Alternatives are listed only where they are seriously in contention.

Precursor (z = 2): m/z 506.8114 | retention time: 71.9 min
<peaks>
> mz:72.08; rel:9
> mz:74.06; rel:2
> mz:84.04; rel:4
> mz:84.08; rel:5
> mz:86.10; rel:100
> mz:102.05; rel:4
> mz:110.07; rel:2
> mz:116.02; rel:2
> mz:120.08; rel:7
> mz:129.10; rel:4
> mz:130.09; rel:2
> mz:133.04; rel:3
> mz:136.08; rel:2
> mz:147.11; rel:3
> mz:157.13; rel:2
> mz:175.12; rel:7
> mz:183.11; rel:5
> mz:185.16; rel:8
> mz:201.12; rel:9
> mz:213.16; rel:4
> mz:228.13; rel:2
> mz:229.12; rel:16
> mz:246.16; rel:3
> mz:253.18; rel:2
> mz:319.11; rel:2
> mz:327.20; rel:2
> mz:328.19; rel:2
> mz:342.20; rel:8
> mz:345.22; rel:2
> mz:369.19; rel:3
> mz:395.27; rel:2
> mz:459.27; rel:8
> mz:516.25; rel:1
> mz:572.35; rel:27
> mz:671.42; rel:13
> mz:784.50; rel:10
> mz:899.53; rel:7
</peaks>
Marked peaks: 175.12 -> y_1 | 246.16 -> y_2 | 345.22 -> y_3 | 459.27 -> y_4 | 572.35 -> y_5 | 671.42 -> y_6 | 784.50 -> y_7 | 899.53 -> y_8 | 229.12 -> b_2 | 342.20 -> b_3 | 201.12 -> a_2 | 185.16 -> int. LV-CO | 213.16 -> int. LV | 228.13 -> int. LN | 327.20 -> int. VLN | 328.19 -> int. DLV | 72.08 -> Imm-V | 86.10 -> Imm-L/I
Best match: IDLVLNVAR, probability 99%
Elemental formula: C45H81N13O13 | Calculated monoisotopic mass: 1011.6077 Da | Share of listed intensity explained: 81% | Bond coverage: 8 of 8 | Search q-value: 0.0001 | Observed mass: 1011.608 Da | Residues the ladder does not order: none

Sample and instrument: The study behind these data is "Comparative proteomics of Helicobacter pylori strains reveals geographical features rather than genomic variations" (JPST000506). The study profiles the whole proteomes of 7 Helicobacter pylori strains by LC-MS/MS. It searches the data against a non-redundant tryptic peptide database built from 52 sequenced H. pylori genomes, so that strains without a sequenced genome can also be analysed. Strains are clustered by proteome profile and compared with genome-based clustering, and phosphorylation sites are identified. Conditions of this sample: organism: Helicobacter pylori. The sample was digested using trypsin.